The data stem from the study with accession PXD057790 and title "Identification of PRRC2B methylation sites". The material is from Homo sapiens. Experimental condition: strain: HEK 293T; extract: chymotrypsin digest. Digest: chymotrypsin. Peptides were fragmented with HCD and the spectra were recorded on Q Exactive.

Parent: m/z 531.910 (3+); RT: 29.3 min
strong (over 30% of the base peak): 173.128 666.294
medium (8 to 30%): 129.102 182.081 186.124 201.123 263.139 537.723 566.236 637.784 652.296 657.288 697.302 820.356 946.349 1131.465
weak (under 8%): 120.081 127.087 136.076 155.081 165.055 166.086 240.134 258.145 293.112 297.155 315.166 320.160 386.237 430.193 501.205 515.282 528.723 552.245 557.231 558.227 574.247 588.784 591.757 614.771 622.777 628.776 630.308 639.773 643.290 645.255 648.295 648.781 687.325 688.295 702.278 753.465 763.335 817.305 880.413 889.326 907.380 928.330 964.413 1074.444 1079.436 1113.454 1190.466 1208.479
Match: SLGKEDGSGDRGDGPF
Confidence: 0.99
Not ruled out: -
Modified residues: none
Theoretical neutral mass: 1592.7067 Da
Explained intensity: 64%
From protein: X-ray repair cross-complementing protein 5 (XRCC5, P13010)
Measured neutral mass: 1592.708 Da
Order taken from the database: S1-L2, D10-D13
Fragment annotation: 166.09 y1, 263.14 y2, 320.16 y3, 763.34 y7, 820.36 y8, 964.41 y10, 1079.44 y11, 1208.48 y12, 697.30 y14^2, 201.12 b2, 258.15 b3, 386.24 b4, 515.28 b5, 630.31 b6, 687.33 b7, 637.78 b13^2, 666.29 b14^2, 1190.47 y12-18, 688.30 y14-18^2, 240.13 b3-18, 628.78 b13-18^2, 657.29 b14-18^2, 173.13 a2, 127.09 int GP-28, 155.08 int GP, 186.12 int GK, 297.16 int GKE-18, 315.17 int GKE, 430.19 int GKED, 120.08 immonium F